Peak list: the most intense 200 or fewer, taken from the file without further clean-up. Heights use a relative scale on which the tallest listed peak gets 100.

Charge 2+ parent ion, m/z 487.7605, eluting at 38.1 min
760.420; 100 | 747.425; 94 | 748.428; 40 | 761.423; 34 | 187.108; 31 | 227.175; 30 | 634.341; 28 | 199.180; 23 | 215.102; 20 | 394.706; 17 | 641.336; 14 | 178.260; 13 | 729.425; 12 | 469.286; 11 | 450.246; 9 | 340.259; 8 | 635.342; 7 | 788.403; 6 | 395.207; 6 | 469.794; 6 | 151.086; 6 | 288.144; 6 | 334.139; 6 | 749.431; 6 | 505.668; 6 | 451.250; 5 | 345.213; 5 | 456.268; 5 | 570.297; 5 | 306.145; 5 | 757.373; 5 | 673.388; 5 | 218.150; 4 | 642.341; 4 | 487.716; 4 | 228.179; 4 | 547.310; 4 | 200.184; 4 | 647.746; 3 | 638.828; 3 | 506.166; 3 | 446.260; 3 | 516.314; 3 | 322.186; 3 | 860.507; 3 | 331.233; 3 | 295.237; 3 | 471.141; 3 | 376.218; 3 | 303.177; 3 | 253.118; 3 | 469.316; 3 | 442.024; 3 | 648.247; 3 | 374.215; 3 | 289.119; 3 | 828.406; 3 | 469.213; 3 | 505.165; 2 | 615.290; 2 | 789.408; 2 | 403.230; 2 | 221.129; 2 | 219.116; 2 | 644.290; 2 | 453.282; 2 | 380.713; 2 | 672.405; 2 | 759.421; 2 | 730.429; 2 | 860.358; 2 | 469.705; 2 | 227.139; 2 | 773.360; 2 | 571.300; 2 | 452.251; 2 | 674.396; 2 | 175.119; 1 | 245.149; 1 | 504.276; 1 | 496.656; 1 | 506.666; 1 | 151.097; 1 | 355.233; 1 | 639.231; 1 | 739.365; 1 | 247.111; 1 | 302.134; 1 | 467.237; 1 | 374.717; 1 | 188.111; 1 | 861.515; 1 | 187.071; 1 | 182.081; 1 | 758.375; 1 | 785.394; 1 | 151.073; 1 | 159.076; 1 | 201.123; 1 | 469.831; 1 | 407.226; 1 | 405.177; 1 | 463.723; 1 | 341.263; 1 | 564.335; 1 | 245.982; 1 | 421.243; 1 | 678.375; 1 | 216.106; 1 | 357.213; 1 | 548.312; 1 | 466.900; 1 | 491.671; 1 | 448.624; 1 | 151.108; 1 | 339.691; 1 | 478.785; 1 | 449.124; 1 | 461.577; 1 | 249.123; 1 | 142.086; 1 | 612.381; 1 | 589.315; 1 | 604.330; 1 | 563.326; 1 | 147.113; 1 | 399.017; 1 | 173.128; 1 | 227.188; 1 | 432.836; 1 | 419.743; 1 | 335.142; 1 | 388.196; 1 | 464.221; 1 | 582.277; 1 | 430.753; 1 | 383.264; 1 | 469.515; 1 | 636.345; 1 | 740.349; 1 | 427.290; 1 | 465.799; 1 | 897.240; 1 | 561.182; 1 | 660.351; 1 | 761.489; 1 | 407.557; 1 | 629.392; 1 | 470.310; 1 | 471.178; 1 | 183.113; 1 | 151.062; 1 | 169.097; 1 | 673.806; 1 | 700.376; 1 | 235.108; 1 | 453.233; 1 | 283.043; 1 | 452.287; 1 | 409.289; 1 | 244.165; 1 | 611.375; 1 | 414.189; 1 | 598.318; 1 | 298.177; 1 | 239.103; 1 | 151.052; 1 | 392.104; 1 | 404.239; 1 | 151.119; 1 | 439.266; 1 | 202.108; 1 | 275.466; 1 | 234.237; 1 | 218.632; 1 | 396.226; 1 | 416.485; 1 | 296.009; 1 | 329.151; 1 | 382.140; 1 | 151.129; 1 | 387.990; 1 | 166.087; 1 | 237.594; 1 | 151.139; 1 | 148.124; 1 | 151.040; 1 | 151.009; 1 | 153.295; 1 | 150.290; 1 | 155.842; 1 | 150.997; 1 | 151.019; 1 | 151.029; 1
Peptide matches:
- DVSDNIIAK (almost certain)
Modifications: none
Molecular formula: C41H71N11O16
Share of listed intensity explained: 28%
Cleavages seen: 5 of 8
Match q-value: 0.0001
Protein match: HEAT repeat-containing protein 1 (HEATR1, Q9H583)
Location: 233-241
Neutral mass: 973.506 Da
Order not shown by the fragments: D1-V2, D4-I6
Peaks accounted for: 147.113 is y1, 187.108 is a2, 188.111 is a2 iso1, 201.123 is y2-NH3, 215.102 is b2, 216.106 is b2 iso1, 218.150 is y2, 302.134 is b3, 331.233 is y3, 380.713 is y7²⁺, 421.243 is y8-H2O²⁺, 427.290 is y4-NH3, 644.290 is b6, 673.388 is y6, 674.396 is y6 iso1, 739.365 is b7-H2O, 740.349 is b7-NH3, 757.373 is b7, 758.375 is b7 iso1, 760.420 is y7, 761.423 is y7 iso1, 828.406 is b8

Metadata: Taxon: Homo sapiens. Sample details: material: brain tumor tissue; clinical group: medulloblastoma; extract: HLA class I immunoprecipitation (W6/32). The workflow contained no protease digestion step. Precursors were fragmented using CID; instrument: Orbitrap Fusion Lumos.